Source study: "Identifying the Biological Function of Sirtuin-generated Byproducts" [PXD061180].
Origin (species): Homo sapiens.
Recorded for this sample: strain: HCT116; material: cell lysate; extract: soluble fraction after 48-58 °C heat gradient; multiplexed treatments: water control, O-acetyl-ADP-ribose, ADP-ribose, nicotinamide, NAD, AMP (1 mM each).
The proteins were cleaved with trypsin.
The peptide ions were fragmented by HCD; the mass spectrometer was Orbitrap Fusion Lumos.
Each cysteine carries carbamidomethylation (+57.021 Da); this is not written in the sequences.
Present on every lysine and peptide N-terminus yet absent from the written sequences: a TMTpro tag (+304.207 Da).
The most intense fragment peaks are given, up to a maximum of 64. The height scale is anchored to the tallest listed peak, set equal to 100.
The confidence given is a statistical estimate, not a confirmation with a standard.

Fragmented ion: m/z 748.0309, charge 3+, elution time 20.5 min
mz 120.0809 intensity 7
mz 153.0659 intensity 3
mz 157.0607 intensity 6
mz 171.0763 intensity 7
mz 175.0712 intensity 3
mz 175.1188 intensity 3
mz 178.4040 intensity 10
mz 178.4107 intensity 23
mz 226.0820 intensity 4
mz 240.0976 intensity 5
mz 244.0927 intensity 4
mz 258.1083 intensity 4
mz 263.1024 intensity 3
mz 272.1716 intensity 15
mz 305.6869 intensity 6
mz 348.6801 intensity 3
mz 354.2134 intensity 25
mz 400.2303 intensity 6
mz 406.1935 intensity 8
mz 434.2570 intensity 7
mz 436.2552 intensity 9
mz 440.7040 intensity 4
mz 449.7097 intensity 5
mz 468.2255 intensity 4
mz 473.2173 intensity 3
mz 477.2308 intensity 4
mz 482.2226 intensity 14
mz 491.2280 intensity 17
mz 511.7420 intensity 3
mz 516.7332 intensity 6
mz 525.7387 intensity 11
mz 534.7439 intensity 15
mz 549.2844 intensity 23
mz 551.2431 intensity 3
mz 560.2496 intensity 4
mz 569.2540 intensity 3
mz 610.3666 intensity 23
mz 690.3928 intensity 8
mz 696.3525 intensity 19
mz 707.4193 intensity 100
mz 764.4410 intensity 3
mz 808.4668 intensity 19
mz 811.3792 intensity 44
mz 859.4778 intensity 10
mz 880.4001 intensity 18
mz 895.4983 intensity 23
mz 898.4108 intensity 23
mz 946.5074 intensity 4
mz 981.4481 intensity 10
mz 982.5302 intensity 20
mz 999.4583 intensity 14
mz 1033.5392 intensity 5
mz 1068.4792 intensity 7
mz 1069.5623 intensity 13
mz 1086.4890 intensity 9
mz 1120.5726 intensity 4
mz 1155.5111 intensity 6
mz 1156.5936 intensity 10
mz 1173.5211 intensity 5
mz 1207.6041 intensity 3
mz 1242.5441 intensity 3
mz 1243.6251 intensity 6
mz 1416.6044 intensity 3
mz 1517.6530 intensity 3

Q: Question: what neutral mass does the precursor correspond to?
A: It comes to 2241.071 Da, via (m/z − 1.00728) × 3.

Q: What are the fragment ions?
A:
  175.1188 y1
  272.1716 y2
  400.2303 y3
  610.3666 y5
  305.6869 y5 2+
  707.4193 y6
  354.2134 y6 2+
  808.4668 y7
  895.4983 y8
  982.5302 y9
  1069.5623 y10
  1156.5936 y11
  1243.6251 y12
  434.2570 b1
  549.2844 b2
  696.3525 b3
  811.3792 b4
  898.4108 b5
  999.4583 b6
  1086.4890 b7
  1173.5211 b8
  690.3928 y6-NH3
  880.4001 b5-H2O
  981.4481 b6-H2O
  1068.4792 b7-H2O
  1155.5111 b8-H2O
  1242.5441 b9-H2O
  1416.6044 b11-H2O
  1517.6530 b12-H2O
  157.0607 internal SS-H2O
  175.0712 internal SS
  263.1024 internal DF
  436.2552 internal PPLQ
  120.0809 imm. F

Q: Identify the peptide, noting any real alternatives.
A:
1. EDFDSTSSSSSTPPLQPR: secure

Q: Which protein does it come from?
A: Cullin-4B (CUL4B, Q13620), residues 74 to 91.

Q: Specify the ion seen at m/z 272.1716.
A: The peak at m/z 272.1716 belongs to y2, i.e. the last 2 residues (PR), charge 1+.

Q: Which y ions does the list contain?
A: y1, y2, y3, y5, y6, y7, y8, y9, y10, y11 and y12.

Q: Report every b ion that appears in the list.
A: b1, b2, b3, b4, b5, b6, b7 and b8.